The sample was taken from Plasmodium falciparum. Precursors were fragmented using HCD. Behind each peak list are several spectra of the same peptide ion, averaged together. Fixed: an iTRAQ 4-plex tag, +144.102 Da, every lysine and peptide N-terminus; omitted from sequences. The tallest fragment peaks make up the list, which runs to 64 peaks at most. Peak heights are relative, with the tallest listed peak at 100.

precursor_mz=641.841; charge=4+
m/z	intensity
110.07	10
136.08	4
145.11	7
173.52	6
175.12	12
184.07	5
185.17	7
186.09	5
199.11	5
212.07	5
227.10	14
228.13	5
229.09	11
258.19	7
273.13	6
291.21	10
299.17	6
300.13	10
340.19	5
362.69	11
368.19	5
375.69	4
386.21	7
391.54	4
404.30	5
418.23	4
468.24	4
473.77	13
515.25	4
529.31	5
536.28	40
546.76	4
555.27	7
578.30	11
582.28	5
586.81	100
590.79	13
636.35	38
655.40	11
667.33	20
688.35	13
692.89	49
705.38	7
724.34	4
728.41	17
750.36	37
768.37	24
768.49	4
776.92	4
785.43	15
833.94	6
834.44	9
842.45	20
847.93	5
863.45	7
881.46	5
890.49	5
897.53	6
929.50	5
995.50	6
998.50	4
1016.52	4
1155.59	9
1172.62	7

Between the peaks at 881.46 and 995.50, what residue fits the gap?
Delta = 114.04; match: asparagine (N) (residue mass 114.04).

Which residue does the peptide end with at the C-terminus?
R (arginine).

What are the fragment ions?
y1 = 175.12; y5 = 705.38; y7^2 = 473.77; y9 = 1172.62; y9^2 = 586.81; y9^3 = 391.54; y10^2 = 636.35; y11^2 = 692.89; y12^2 = 728.41; y13^2 = 785.43; y14^2 = 842.45; b1 = 258.19; b3 = 536.28; b4 = 667.33; b5 = 768.37; b6 = 881.46; b7 = 995.50; y5-17 = 688.35; y7-17 = 929.50; y9-17 = 1155.59; y9-17^2 = 578.30; y13-17^2 = 776.92; y14-17^2 = 833.94; y15-17^2 = 890.49; b5-18 = 750.36; b6-18 = 863.45; int. NA = 186.09; int. PE-28 = 199.11; int. PE = 227.10; int. IN = 228.13; int. NN = 229.09; int. NAL = 299.17; int. NNA = 300.13; int. PEI = 340.19; int. PEIQ = 468.24; imm. Y = 136.08; whole tag = 145.11; y14-17^2+i = 834.44

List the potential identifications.
  IYDMTINNALVPEIQPYNRR, probability 99%

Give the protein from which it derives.
High molecular weight rhoptry protein 2 (RhopH2, C0H571), residues 1234 to 1253.

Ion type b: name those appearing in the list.
b1, b3, b4, b5, b6 and b7.

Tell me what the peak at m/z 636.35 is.
The identity of the m/z 636.35 peak is y10^2: the last 10 residues (VPEIQPYNRR), charge 2+.

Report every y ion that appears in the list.
y1, y5, y7, y9, y10, y11, y12, y13 and y14.